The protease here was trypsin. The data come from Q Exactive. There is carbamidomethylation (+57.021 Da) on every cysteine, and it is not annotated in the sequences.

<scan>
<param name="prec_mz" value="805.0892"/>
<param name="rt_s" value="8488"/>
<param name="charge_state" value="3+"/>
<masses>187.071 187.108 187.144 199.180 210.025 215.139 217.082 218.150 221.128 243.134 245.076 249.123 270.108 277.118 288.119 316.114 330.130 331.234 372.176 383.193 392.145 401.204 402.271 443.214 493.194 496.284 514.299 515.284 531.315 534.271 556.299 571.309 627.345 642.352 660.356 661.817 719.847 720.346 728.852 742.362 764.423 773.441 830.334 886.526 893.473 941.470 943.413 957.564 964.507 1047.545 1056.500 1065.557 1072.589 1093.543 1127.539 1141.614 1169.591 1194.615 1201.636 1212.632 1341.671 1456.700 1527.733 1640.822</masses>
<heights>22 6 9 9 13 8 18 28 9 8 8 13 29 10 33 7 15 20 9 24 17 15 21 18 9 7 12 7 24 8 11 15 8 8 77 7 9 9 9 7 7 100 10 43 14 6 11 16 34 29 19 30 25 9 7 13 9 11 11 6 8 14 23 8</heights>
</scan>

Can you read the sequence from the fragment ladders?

The neutral mass of the precursor (m/z 805.0892, 3+) is 2412.246 Da.

y series | from C-terminus | start H2O + H+ (19.018):
y2 218.150: +199.132 = perhaps A + K (order unknown)
y3 331.234: +113.084 = L/I
y4 402.271: +71.037 = A
y5 531.315: +129.044 = E
y6 660.356: +129.041 = E
y7 773.441: +113.085 = L/I
y8 886.526: +113.085 = L/I
y9 957.564: +71.038 = A
y10 1072.589: +115.025 = D
y11 1201.636: +129.047 = E
What remains between the final y ion and the whole peptide (MH+)? 1211.62 = a gap that this step does not resolve

b-ion ladder, read starting at the N-terminus, from a single proton (1.007):
b ion 187.071: +186.064 = perhaps W, or A + D, or E + G (order unknown)
b ion 288.119: +101.048 = T
b ion 401.204: +113.085 = L/I
b ion 764.423: +363.219 = a gap that this step does not resolve
b ion 893.473: +129.050 = E
b ion 964.507: +71.034 = A
b ion 1065.557: +101.050 = T
b ion 1212.632: +147.075 = F
b ion 1341.671: +129.039 = E
b ion 1456.700: +115.029 = D
b ion 1527.733: +71.033 = A
b ion 1640.822: +113.089 = L/I

Result: (186.064 Da)TL(363.219 Da)EATFEDALLEEAL(199.132 Da), incomplete where a mass is shown. Read L as L or I.

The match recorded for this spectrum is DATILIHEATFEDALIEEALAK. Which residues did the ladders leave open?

DA weighs 186.064, for the gap of 186.064.
LIH weighs 363.227, for the gap of 363.219.
AK weighs 199.132, for the gap of 199.132.
Its calculated mass is 2412.242 Da, and the precursor gives 2412.246.

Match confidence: 99%
Fragment matches: y7 at 773.44; y6 at 660.36; y8 at 886.53; b9 at 964.51; b3 at 288.12; b10 at 1065.56; b10-H2O at 1047.55; b3-H2O at 270.11; y2 at 218.15; y10 at 1072.59; b4-H2O at 383.19; y5 at 531.32; b14 at 1527.73; b2 at 187.07; y4 at 402.27; y3 at 331.23; int. ED-CO at 217.08; int. IEEA at 443.21; int. FED at 392.15; y9 at 957.56; b4 at 401.20; int. EEA at 330.13; b8 at 893.47; b13 at 1456.70; int. TF at 249.12; b11-H2O at 1194.62; y11 at 1201.64; int. FE at 277.12; int. TFED at 493.19; b13-H2O++ isotope at 720.35; int. TI-CO at 187.14; b13-H2O++ at 719.85; int. TF-CO at 221.13; b13++ at 728.85; int. IEE at 372.18; int. TI at 215.14; b12 at 1341.67; int. IE at 243.13; y6-H2O at 642.35; b15 at 1640.82; int. ED at 245.08; int. EDA at 316.11; b7 at 764.42; b11 at 1212.63